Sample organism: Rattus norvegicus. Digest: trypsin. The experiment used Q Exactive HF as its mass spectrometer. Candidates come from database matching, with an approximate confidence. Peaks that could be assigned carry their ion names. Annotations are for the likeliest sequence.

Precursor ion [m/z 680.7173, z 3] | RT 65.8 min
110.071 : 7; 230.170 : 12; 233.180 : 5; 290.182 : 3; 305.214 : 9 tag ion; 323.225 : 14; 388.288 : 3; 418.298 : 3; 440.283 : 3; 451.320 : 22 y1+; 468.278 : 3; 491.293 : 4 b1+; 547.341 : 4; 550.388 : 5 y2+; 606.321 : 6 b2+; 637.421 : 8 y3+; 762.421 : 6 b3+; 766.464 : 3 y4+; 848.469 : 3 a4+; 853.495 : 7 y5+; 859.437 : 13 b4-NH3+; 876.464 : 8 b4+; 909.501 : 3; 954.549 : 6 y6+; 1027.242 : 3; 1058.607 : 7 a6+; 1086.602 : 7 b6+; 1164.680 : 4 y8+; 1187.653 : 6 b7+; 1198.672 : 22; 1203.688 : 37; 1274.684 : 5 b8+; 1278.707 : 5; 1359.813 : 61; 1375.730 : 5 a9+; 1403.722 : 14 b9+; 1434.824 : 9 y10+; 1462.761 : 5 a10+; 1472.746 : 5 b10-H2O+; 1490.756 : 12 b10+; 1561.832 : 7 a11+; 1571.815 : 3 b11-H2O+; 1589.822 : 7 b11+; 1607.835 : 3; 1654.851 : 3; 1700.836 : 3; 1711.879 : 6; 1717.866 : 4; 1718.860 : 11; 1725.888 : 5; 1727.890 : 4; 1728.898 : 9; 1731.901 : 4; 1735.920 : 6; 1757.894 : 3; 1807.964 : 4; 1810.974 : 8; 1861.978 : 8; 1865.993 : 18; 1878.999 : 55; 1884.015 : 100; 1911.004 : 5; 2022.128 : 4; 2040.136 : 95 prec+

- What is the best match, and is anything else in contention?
  (+304.21)-WDRNPLTSESVK(+304.21)
Chance of being right: 99%